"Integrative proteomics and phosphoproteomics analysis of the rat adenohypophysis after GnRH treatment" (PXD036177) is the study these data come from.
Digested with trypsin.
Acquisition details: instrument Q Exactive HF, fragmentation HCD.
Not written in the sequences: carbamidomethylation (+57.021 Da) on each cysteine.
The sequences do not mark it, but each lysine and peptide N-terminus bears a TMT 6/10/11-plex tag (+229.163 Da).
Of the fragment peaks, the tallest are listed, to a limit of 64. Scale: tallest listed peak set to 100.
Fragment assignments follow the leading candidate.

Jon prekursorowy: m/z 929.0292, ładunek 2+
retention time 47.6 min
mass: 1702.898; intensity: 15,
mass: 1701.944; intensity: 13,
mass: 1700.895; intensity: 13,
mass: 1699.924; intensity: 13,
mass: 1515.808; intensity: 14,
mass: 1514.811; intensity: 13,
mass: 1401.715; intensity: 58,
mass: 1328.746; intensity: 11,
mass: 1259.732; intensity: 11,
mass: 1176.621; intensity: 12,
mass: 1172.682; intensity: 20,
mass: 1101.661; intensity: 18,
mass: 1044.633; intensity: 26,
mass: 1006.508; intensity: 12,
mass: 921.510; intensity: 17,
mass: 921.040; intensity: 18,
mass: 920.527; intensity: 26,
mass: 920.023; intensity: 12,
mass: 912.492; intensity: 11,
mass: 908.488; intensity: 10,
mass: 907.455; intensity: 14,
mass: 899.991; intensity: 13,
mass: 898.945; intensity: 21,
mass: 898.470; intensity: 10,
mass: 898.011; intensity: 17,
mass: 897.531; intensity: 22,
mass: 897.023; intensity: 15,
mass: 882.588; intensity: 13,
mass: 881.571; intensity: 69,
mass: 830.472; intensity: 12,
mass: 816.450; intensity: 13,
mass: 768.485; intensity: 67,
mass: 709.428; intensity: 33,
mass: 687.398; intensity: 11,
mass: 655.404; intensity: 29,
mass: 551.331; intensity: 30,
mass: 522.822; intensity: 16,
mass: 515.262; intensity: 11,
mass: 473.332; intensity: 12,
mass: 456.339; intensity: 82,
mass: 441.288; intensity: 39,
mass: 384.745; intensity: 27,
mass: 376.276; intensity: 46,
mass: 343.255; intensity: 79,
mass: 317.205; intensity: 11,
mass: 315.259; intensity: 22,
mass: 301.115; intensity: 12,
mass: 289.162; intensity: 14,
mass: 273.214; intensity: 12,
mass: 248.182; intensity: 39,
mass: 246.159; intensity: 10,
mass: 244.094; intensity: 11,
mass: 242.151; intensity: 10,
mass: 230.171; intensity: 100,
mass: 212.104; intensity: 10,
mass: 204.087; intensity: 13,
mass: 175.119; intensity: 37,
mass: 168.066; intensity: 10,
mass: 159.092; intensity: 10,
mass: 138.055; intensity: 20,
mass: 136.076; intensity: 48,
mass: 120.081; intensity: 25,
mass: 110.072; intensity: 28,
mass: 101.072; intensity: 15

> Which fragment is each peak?
y1 +R = 175.119; y2 +N = 289.162; y4 +PE = 515.262; y9 = 1006.508; y11 +GL = 1176.621; y13 +PQ = 1401.715; y14 +L = 1514.811; b1 +L = 343.255; b2 +L = 456.339; a1 = 315.259; p-H2O 2+ = 920.023; p-NH3 2+ = 920.527; internal GLA = 242.151; imm. Q = 101.072; imm. Y = 136.076; intact tag = 230.171; y14 isotope = 1515.808

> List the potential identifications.
LLPQGLAVYASPENR
Match confidence: confident
Not ruled out: -